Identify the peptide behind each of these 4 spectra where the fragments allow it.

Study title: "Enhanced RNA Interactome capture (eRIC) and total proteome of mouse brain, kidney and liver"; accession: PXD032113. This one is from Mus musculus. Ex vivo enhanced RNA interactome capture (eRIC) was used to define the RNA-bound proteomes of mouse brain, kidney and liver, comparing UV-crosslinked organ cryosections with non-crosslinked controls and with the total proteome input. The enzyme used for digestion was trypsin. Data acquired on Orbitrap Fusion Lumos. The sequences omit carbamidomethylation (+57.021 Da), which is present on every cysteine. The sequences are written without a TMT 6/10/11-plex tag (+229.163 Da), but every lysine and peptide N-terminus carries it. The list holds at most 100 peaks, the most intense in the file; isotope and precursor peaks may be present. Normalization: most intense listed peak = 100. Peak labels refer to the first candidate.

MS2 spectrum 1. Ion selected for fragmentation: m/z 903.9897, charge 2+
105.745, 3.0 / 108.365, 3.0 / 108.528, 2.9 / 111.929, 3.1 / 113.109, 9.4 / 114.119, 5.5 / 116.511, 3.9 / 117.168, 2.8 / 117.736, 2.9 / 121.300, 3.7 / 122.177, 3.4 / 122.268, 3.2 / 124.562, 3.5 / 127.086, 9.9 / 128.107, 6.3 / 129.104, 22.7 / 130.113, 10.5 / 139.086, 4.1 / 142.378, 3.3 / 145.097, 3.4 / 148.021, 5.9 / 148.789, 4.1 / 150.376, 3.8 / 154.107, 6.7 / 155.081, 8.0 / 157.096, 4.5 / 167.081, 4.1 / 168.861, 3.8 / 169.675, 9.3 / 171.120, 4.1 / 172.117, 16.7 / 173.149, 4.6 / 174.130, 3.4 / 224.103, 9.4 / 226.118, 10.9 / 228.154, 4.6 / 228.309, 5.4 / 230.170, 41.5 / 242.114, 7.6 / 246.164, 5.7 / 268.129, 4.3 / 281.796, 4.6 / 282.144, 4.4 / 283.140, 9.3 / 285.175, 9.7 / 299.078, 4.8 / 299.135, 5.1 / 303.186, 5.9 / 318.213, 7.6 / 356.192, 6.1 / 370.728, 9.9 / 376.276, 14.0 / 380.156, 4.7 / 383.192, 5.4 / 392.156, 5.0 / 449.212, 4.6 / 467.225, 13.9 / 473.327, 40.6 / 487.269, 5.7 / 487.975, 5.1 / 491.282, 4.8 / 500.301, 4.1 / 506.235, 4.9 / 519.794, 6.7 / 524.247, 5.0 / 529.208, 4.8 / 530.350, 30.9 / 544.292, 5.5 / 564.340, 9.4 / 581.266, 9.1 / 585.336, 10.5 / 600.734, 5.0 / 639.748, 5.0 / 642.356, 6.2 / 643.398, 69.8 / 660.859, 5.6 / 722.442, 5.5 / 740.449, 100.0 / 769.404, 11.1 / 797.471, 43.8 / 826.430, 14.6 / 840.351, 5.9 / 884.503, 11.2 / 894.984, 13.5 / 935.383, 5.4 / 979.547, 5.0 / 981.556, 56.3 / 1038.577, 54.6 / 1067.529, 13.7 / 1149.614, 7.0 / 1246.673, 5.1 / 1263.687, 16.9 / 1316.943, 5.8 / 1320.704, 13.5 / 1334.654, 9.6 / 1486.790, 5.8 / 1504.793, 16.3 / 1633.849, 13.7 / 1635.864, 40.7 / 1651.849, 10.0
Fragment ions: none
Sequence: unknown
Observed mass: 1805.965 Da

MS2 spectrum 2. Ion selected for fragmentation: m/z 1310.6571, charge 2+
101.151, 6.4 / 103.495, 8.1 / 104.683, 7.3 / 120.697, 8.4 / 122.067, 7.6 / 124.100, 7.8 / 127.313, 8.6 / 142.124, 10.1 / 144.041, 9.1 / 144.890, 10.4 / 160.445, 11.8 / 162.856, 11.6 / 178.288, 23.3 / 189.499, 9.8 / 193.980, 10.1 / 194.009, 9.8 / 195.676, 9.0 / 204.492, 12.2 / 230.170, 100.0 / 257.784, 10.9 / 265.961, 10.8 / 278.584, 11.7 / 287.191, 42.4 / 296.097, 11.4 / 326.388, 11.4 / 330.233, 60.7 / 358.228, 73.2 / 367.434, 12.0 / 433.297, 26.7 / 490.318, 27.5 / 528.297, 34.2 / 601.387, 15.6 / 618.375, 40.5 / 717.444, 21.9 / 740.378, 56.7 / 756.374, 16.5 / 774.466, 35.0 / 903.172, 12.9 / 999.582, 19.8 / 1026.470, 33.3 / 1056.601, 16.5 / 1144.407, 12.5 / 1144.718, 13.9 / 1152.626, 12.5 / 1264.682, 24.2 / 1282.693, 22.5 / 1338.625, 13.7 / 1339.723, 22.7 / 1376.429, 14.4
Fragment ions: 433.30 y2 +GK, 490.32 y3 +G, 618.38 y4 +Q, 717.44 y5 +V, 774.47 y6 +G, 999.58 y8 +PQ, 1056.60 y9 +G, 1282.69 y11 +P[+15.9949]P[+15.9949], 1339.72 y12 +G, 287.19 b1 +G, 358.23 b2 +A, 528.30 b4 +P[+15.9949]G, 740.38 b6 +PD, 1338.63 b13, 1152.63 y10-NH3, 330.23 a2, 230.17 cleaved tag
Sequence: GAP[+15.9949]GPDGNNGAQGP[+15.9949]P[+15.9949]GPQGVQGGK, moderate
Observed mass: 2619.300 Da

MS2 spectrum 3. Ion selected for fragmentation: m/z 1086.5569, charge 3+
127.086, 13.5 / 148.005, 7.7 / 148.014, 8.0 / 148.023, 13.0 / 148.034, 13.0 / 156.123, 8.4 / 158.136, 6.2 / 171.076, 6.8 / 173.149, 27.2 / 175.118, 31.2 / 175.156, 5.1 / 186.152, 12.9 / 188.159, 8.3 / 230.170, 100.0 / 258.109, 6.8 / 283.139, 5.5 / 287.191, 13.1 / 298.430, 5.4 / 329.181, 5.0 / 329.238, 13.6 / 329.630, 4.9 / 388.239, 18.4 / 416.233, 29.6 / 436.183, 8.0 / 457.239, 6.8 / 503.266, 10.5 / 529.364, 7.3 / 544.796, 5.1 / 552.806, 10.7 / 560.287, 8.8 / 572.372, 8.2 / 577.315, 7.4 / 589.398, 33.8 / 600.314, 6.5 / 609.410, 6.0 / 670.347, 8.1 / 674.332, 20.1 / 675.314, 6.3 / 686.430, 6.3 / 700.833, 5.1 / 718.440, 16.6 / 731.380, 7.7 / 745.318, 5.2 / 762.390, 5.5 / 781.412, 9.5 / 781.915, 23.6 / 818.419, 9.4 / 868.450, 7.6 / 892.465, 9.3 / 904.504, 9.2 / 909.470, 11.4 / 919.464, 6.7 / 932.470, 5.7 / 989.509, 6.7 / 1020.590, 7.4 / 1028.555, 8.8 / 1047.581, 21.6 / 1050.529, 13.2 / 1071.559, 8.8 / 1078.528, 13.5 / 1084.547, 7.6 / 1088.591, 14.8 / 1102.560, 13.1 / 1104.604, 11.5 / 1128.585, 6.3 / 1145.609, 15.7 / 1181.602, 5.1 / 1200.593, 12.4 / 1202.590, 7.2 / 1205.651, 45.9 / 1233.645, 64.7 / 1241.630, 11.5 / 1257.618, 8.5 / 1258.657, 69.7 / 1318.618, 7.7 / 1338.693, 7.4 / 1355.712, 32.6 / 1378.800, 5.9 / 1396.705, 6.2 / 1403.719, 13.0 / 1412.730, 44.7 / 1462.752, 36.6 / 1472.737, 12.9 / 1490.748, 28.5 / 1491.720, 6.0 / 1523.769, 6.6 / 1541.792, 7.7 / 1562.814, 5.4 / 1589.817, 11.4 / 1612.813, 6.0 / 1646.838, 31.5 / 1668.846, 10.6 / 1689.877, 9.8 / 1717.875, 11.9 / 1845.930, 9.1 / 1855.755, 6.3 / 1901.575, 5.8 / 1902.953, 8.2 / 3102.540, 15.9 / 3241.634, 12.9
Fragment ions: none
Sequence: unidentified
Observed mass: 3256.649 Da

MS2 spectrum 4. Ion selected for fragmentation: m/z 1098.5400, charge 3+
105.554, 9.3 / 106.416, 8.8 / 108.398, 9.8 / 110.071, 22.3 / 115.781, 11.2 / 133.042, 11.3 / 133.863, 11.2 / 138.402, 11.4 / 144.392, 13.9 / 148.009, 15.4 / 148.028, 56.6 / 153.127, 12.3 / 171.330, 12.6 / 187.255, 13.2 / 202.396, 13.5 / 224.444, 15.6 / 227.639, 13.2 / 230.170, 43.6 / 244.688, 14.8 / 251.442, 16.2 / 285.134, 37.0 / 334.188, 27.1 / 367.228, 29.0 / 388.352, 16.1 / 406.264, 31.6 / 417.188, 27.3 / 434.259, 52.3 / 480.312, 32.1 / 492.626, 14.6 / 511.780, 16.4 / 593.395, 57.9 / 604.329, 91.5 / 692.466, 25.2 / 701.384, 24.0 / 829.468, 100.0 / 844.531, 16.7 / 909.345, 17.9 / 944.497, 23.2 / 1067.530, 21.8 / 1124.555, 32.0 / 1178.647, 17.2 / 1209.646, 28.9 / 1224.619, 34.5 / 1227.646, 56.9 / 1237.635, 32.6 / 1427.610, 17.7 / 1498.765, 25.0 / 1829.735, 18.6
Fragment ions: 829.47 y7, 944.50 y8 +D, 1227.65 y11 +PSV, 1498.77 y14 +P[+15.9949]GT, 434.26 b2 +GF, 604.33 b4 +P[+15.9949]G, 701.38 b5 +P, 1067.53 b9, 1124.56 b10 +G, 1237.64 b11 +L, 1209.65 y11-H2O, 406.26 a2, 110.07 H immonium, 230.17 cleaved tag
Sequence: GFP[+15.9949]GPPGPDGLP[+15.9949]GSM[+15.9949]GPP[+15.9949]GTPSVDHGFLVTR, very low; or GFP[+15.9949]GPPGPDGLP[+15.9949]GSMGP[+15.9949]P[+15.9949]GTPSVDHGFLVTR, very low
The peaks do not settle the modification site.
Observed mass: 3292.598 Da